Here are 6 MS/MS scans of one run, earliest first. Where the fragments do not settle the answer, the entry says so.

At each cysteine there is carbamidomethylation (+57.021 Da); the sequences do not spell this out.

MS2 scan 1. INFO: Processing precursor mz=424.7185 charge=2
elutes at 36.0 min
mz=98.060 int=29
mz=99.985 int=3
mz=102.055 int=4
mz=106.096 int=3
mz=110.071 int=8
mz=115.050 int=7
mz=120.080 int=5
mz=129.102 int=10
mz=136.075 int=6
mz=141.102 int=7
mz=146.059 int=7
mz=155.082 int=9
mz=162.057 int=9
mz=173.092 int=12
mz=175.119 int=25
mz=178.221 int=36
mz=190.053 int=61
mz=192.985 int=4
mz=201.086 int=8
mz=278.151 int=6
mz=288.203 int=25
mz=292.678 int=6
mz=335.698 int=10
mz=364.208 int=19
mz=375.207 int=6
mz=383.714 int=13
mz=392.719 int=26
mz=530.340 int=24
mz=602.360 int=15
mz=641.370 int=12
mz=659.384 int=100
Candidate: (+42.01)-M(+15.99)GNSLLR
Confidence: 0.55
Other candidates: other (prob. 0.45)
Assigned peaks:
mz=98.060 int=29 ?
mz=99.985 int=3 ?
mz=102.055 int=4 ?
mz=106.096 int=3 ?
mz=110.071 int=8 ?
mz=115.050 int=7 ?
mz=120.080 int=5 ?
mz=129.102 int=10 ?
mz=136.075 int=6 ?
mz=141.102 int=7 ?
mz=146.059 int=7 ?
mz=155.082 int=9 ?
mz=162.057 int=9 a1
mz=173.092 int=12 ?
mz=175.119 int=25 y1
mz=178.221 int=36 ?
mz=190.053 int=61 b1
mz=192.985 int=4 ?
mz=201.086 int=8 ?
mz=278.151 int=6 ?
mz=288.203 int=25 y2
mz=292.678 int=6 y5-H2O++
mz=335.698 int=10 ?
mz=364.208 int=19 ?
mz=375.207 int=6 ?
mz=383.714 int=13 ?
mz=392.719 int=26 prec-CH4SO++
mz=530.340 int=24 ?
mz=602.360 int=15 y5
mz=641.370 int=12 y6-H2O
mz=659.384 int=100 y6

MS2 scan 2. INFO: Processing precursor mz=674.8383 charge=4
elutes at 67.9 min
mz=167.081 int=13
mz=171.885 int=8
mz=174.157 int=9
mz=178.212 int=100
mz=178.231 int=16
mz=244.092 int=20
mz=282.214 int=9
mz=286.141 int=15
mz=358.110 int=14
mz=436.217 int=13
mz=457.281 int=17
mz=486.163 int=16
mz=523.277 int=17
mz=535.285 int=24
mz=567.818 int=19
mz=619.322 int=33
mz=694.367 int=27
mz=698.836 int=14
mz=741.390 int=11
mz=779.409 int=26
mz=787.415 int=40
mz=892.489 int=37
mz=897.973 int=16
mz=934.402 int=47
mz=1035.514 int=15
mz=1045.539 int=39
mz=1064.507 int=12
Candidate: unidentified

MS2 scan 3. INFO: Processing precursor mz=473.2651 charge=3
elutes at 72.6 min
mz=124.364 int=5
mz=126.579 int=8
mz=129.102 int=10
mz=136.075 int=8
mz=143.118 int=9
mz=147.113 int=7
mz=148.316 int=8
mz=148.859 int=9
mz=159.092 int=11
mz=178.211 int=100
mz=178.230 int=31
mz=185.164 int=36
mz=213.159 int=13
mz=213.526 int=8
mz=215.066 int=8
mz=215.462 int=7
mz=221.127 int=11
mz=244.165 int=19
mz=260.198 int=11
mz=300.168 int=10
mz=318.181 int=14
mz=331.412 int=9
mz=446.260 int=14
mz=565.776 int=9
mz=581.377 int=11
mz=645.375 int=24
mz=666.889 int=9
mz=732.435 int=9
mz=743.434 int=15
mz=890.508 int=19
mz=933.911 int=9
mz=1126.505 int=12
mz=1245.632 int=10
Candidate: none found

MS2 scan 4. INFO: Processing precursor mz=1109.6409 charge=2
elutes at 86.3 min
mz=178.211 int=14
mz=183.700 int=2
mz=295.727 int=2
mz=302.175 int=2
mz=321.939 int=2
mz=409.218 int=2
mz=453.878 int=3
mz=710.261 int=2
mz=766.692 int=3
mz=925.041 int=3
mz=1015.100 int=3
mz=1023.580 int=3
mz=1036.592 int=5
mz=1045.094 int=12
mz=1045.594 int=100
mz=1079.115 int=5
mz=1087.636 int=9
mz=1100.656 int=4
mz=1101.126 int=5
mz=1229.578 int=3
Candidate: no confident match

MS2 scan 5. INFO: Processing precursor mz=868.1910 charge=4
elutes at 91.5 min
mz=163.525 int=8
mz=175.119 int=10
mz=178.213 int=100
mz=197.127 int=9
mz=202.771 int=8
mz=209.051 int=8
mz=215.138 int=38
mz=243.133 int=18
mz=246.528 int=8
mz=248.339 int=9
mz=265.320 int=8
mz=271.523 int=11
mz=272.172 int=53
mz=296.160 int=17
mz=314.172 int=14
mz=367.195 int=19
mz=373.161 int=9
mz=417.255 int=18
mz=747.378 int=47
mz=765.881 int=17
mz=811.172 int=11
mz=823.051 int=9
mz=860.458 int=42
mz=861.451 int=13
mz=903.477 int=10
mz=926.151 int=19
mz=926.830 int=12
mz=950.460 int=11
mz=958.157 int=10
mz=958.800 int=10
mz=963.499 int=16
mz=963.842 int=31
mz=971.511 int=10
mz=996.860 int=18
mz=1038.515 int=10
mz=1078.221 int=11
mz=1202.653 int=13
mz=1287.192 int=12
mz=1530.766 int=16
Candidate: unassigned

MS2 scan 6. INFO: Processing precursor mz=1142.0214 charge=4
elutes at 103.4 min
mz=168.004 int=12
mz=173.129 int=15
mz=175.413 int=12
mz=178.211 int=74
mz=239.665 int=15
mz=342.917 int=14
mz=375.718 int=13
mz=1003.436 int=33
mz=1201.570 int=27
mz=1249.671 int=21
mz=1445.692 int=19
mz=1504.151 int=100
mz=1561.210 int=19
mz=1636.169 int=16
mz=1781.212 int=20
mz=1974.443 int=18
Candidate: no peptide assigned

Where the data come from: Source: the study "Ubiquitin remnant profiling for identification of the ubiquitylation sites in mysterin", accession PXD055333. The material is from Homo sapiens. Sample details: strain: HEK293T; material: cells; genotype: mysterin RZ finger mutant (H4509A) overexpression; extract: K-ε-GG ubiquitin remnant peptide enrichment. Cleavage enzyme: trypsin. Data were collected with HCD fragmentation on Orbitrap Fusion Lumos.